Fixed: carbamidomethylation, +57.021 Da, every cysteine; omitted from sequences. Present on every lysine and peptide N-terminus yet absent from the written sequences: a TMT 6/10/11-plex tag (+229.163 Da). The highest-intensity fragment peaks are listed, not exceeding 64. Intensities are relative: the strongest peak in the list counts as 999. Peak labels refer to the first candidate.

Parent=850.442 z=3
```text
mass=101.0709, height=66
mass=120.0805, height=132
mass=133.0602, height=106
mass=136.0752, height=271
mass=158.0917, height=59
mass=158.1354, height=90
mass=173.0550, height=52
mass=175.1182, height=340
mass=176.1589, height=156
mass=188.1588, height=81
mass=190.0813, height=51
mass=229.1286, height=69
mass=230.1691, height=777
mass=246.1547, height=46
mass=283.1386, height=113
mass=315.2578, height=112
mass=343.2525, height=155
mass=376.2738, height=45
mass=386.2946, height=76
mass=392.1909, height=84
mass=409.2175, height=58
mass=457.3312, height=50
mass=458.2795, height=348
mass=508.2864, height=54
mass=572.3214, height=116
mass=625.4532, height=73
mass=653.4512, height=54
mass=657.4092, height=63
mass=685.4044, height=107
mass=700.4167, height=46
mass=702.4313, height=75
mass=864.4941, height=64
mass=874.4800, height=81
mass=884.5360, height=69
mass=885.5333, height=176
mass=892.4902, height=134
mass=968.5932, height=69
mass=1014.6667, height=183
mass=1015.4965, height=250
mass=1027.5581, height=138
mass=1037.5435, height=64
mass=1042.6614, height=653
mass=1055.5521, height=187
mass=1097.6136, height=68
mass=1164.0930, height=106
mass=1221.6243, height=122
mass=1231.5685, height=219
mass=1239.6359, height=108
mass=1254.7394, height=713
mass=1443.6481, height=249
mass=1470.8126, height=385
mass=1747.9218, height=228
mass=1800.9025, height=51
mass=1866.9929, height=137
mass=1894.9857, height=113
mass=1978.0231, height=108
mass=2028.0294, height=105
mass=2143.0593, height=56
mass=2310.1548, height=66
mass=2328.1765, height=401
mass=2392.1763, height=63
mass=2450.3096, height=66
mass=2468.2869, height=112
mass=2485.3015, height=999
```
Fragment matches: 175.1182 y(1)+ | 246.1547 y(2)+ | 409.2175 y(3)+ | 508.2864 y(4)+ | 343.2525 b(1)+ | 458.2795 b(2)+ | 572.3214 b(3)+ | 685.4044 b(4)+ | 1042.6614 b(5)+ | 1254.7394 b(7)+ | 1470.8126 b(9)+ | 1747.9218 b(11)+ | 1894.9857 b(12)+ | 158.0917 y(1)-NH3+ | 229.1286 y(2)-NH3+ | 392.1909 y(3)-NH3+ | 1015.4965 y(8)-CH4SO+ | 1231.5685 y(10)-CH4SO+ | 1443.6481 y(12)-CH4SO+ | 1800.9025 y(13)-CH4SO+ | 2028.0294 y(15)-CH4SO+ | 2143.0593 y(16)-CH4SO+ | 1978.0231 b(13)-CH4SO+ | 315.2578 a(1)+ | 657.4092 a(4)+ | 1014.6667 a(5)+ | 1866.9929 a(12)+ | 700.4167 internal DNLK | 120.0805 immonium F | 136.0752 immonium Y | 230.1691 intact tag
Proposed peptide: IDNLKPDTDYNFM(+15.99)VYAR
Match confidence: confident
PTMs: oxidation on M13
Molecular formula: C109[13C]8H179N25[15N]2O34S
Monoisotopic mass: 2548.3038 Da
Explained intensity: 60%
Cleavages seen: 13 of 16
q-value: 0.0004
Source protein: Neogenin/DCC (A0A0A7LUI7)
Protein positions: 519-535
Organism: Nematostella vectensis
Observed mass: 2548.304 Da
Residues whose order the peaks leave open: P6-D7, T8-D9, Y10-N11

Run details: The material is from Nematostella vectensis. Sample conditions: material: decellularized mesoglea (extracellular matrix). The protein sample was treated with trypsin for digestion. Measured on Q Exactive.